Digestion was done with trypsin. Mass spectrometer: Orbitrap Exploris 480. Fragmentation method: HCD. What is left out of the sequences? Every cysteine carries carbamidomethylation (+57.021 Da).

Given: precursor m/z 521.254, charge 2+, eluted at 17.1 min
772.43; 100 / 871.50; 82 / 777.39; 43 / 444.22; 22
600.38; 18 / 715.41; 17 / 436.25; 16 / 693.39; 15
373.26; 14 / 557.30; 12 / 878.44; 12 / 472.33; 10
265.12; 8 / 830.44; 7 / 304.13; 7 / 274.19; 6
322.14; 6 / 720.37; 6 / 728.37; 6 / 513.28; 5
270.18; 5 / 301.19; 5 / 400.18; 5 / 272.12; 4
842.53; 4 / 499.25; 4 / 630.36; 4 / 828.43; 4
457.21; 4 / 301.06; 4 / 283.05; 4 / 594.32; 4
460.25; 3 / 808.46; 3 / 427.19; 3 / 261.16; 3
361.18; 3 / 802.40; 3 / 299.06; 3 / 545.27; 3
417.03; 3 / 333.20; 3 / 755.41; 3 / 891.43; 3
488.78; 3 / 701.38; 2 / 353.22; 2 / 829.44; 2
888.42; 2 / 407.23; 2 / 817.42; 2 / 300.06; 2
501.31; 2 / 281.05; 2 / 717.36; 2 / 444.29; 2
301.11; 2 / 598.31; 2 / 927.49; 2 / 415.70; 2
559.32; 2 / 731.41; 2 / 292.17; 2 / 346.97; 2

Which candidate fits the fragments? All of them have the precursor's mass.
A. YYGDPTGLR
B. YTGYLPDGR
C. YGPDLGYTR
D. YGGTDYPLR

Option B: YTGYLPDGR. Matching b and y ions: 1 for A, 7 for B, 1 for C and 1 for D.

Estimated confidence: 0.99
Assignments: y4 444.22, y5 557.30, y6 720.37, y7 777.39, y8 878.44, b2 265.12, b3 322.14, b3-H2O 304.13